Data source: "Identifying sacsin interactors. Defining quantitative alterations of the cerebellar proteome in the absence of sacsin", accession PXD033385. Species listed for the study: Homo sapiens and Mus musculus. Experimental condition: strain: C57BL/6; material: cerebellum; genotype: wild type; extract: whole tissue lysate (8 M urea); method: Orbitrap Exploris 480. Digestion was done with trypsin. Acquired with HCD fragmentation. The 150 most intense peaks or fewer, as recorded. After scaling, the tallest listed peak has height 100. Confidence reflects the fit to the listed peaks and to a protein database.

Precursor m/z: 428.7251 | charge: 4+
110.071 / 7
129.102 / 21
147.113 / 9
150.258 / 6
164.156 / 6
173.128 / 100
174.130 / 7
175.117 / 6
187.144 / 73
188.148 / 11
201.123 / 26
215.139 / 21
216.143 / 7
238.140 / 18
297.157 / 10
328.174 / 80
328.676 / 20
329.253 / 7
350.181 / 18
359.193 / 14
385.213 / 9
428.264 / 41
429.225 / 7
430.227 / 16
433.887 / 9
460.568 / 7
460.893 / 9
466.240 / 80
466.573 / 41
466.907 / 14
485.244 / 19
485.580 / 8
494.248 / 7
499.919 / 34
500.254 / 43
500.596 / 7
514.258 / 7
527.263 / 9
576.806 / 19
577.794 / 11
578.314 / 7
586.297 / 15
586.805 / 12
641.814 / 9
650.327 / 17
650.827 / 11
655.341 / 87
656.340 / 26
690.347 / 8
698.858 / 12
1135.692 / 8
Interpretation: TITPQNAPREESRGR, probability 99%
Mods: none
Monoisotopic mass: 1710.8761 Da
Bond coverage: 9 of 14
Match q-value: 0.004
Precursor neutral mass: 1710.871 Da
Order not shown by the fragments: T1-I2, A7-P8, R9-E11, S12-R13
Annotated peaks:
175.117	y1
238.140	y4++
297.157	y7+++
586.297	y10++
650.327	y11++
433.887	y11+++
698.858	y12++
466.240	y12+++
499.919	y13+++
215.139	b2
655.341	b6
494.248	b13+++
485.244	y8-NH3++
577.794	y10-NH3++
641.814	y11-NH3++
690.347	y12-NH3++
187.144	a2
188.148	a2 isotope
216.143	b2 isotope
466.573	y12+++ isotope
466.907	y12+++ 2nd isotope
500.254	y13+++ isotope
650.827	y11++ isotope
656.340	b6 isotope